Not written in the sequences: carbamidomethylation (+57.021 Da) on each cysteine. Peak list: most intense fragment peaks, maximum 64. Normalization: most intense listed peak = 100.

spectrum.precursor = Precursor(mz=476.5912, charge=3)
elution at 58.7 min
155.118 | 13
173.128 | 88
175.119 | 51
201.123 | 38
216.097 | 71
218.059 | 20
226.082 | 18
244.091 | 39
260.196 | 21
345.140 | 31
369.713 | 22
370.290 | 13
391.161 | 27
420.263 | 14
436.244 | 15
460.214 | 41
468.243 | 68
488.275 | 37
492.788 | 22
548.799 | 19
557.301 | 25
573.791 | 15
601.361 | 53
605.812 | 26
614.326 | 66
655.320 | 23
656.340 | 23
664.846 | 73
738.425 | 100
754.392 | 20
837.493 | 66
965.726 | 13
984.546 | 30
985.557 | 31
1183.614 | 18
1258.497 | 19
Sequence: VTNEFVHINNLK
P(correct): 0.99
Other possibilities: none
Molecular formula: C64H102N18O19
Monoisotopic mass: 1426.7569 Da
Error: -3.6 ppm
Explained intensity: 73%
Cleavages seen: 9 of 11
Neutral mass: 1426.752 Da
Explained peaks: y6 at 738.43; a2 at 173.13; y11²⁺ at 664.85; int TN at 216.10; y10²⁺ at 614.33; y7 at 837.49; y5 at 601.36; int NE at 244.09; b2 at 201.12; y4 at 488.28; y8 M+1 at 985.56; int TNE at 345.14; y8 at 984.55; int NEF at 391.16; y10-NH3²⁺ at 605.81; y9²⁺ at 557.30; y11-NH3²⁺ at 656.34; y8²⁺ at 492.79; y6²⁺ at 369.71; y2 at 260.20; y9-NH3²⁺ at 548.80; int NE-H2O at 226.08

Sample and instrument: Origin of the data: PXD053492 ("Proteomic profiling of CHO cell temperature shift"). The sample was sourced from Cricetulus griseus. Conditions of this sample: strain: CHO-K1 (monoclonal antibody producing); material: cells; medium: SFM-II; treatment: 37 °C (no shift). Protease for the digest: trypsin. The fragmentation method was HCD, and the measurements were made on Orbitrap Eclipse.